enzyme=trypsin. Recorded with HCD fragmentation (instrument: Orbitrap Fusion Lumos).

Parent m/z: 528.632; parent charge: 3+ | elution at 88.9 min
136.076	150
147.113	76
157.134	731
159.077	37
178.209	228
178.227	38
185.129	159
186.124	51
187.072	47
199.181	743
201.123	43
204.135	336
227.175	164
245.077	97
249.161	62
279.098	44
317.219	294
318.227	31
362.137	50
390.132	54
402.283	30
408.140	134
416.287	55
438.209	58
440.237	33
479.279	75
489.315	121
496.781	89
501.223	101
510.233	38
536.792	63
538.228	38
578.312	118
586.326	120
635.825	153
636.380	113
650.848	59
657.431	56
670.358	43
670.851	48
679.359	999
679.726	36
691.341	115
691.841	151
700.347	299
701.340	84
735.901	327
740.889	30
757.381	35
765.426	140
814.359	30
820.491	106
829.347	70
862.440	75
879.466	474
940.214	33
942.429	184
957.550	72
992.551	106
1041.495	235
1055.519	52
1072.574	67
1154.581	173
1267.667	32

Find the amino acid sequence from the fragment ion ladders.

The 3+ precursor at m/z 528.632 corresponds to a neutral mass of 1582.874 Da.

For the y series, read from the C-terminus and start from water plus a proton (19.018):
y1 147.113: +128.095 = K
y2 204.135: +57.022 = G
y3 317.219: +113.084 = L/I
y4 416.287: +99.068 = V
y6 657.431: +241.144 = a mass that would fit L/I + Q
y7 820.491: +163.060 = Y
y8 957.550: +137.059 = H
y9 1072.574: +115.024 = D
Interval from the last y ion to the full peptide (MH+): 511.31 = a stretch that the mass alone does not identify

The b ions, taken from the N-terminus, build up from a proton (1.007):
b2 227.175: +226.168 = a gap consistent with L/I + L/I
b ion 1055.519: +828.344 = a stretch that the mass alone does not identify
b ion 1267.667: +212.148 = a mass that would fit L/I + V
What remains between the final b ion and the whole peptide (MH+, less water)? 298.20 = a stretch that the mass alone does not identify

Joining the ladders at b 227.175 and y 1072.574: 285.14 = a mass that would fit E + R, or V + W
Joining the ladders at b 1055.519 and y 657.431: 128.06 = Q
Joining the ladders at b 1055.519 and y 416.287: 113.08 = L/I

That gives <gap 226.168><gap 285.14>DHYQLVLGK; these steps do not settle the rest. Mass does not tell L from I, so L stands for either.

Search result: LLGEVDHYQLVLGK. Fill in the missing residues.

- LL: calculated 226.168, observed 226.168
- GEV: calculated 285.132, observed 285.14
Calculated mass 1582.872 Da; observed 1582.874 Da.

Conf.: firm, 99%
Ions assigned:
147.113,y1 +K
204.135,y2 +G
317.219,y3 +L
416.287,y4 +V
657.431,y6 +QL
820.491,y7 +Y
957.550,y8 +H
479.279,y8++
1072.574,y9 +D
536.792,y9++
586.326,y10++ +V
650.848,y11++ +E
679.359,y12++ +G
735.901,y13++ +L
227.175,b2 +LL
1055.519,b9
1267.667,b11 +LV
186.124,y2-H2O
670.358,y12-H2O++
670.851,y12-NH3++
199.181,a2
159.077,internal GE-CO
187.072,internal GE
136.076,imm(Y)
Further peaks fit a co-eluting peptide: AIEDYINEFSVRK (3+), giving b2 185.129, y3 402.283, y4 489.315, y5 636.380, y6 765.426, y7 879.466, y8 992.551